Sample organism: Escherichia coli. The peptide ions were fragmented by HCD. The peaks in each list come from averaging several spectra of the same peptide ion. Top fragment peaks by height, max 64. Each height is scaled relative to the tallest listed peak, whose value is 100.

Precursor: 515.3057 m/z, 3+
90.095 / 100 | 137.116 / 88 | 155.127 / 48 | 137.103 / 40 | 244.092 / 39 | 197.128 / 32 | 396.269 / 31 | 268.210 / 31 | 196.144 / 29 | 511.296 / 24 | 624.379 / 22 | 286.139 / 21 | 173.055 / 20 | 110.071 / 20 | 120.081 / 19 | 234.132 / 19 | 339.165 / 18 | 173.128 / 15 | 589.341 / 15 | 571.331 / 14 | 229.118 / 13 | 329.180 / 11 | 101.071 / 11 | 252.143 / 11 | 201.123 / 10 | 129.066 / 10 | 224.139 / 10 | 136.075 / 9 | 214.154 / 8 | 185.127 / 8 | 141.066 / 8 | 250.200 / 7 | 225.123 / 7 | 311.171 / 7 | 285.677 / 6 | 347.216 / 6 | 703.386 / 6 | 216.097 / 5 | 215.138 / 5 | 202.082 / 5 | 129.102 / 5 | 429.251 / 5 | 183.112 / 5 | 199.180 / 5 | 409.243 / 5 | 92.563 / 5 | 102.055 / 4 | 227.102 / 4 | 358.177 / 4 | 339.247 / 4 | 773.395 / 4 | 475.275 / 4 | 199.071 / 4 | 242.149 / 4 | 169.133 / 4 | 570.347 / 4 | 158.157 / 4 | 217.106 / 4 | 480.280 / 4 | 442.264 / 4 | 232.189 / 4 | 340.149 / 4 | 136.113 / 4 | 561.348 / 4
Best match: QLDK(+8)LNSLLDGALK(+8), probability 0.99
Modified residues: a heavy SILAC label on K4 and a heavy SILAC label on K14
Elemental formula: C55[13C]12H118N14[15N]4O22
Monoisotopic mass: 1542.8952 Da
Matched intensity: 45%
Cleavages seen: 7 of 13
Explained peaks:
90.095 / 100 ? | 137.116 / 88 y1-H2O | 155.127 / 48 y1 | 137.103 / 40 ? | 244.092 / 39 internal DGA | 197.128 / 32 ? | 396.269 / 31 y4 | 268.210 / 31 y2 | 196.144 / 29 ? | 511.296 / 24 y5 | 624.379 / 22 y6 | 286.139 / 21 internal LDG | 173.055 / 20 ? | 110.071 / 20 ? | 120.081 / 19 ? | 234.132 / 19 ? | 339.165 / 18 b3-H2O | 173.128 / 15 ? | 589.341 / 15 b5-NH3 | 571.331 / 14 ? | 229.118 / 13 ? | 329.180 / 11 a3 | 101.071 / 11 a1 | 252.143 / 11 ? | 201.123 / 10 ? | 129.066 / 10 ? | 224.139 / 10 b2-H2O | 136.075 / 9 ? | 214.154 / 8 a2 | 185.127 / 8 ? | 141.066 / 8 ? | 250.200 / 7 y2-H2O | 225.123 / 7 b2-NH3 | 311.171 / 7 ? | 285.677 / 6 ? | 347.216 / 6 ? | 703.386 / 6 b6-NH3 | 216.097 / 5 ? | 215.138 / 5 ? | 202.082 / 5 ? | 129.102 / 5 ? | 429.251 / 5 ? | 183.112 / 5 ? | 199.180 / 5 ? | 409.243 / 5 ? | 92.563 / 5 ? | 102.055 / 4 ? | 227.102 / 4 ? | 358.177 / 4 ? | 339.247 / 4 y3 | 773.395 / 4 ? | 475.275 / 4 b4-H2O | 199.071 / 4 ? | 242.149 / 4 b2 | 169.133 / 4 ? | 570.347 / 4 ? | 158.157 / 4 ? | 217.106 / 4 ? | 480.280 / 4 ? | 442.264 / 4 ? | 232.189 / 4 ? | 340.149 / 4 b3-NH3 | 136.113 / 4 ? | 561.348 / 4 ?